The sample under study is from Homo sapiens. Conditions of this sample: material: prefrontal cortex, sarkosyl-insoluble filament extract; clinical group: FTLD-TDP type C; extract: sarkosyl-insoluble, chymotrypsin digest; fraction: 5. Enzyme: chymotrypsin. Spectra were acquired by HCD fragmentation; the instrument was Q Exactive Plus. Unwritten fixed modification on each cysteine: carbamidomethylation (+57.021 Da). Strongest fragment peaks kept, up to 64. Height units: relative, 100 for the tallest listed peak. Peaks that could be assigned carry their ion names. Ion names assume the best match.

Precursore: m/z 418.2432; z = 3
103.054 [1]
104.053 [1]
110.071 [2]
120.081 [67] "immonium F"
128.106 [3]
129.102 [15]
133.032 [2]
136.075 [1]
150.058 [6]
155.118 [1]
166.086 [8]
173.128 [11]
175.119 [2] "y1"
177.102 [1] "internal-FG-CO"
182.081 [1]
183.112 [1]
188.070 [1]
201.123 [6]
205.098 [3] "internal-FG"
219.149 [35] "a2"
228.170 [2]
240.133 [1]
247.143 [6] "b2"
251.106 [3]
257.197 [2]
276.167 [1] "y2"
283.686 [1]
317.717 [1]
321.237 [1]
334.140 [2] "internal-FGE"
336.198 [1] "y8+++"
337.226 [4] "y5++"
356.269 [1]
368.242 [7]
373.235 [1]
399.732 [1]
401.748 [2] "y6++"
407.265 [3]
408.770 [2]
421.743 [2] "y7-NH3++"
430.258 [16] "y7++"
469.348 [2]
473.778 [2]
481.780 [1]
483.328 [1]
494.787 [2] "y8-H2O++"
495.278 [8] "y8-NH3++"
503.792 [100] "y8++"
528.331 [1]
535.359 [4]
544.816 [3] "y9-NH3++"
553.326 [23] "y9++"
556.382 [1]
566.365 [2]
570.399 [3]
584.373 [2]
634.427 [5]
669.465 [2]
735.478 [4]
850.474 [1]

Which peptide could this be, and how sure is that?
FVFGEKIRTR
Estimated confidence: 0.99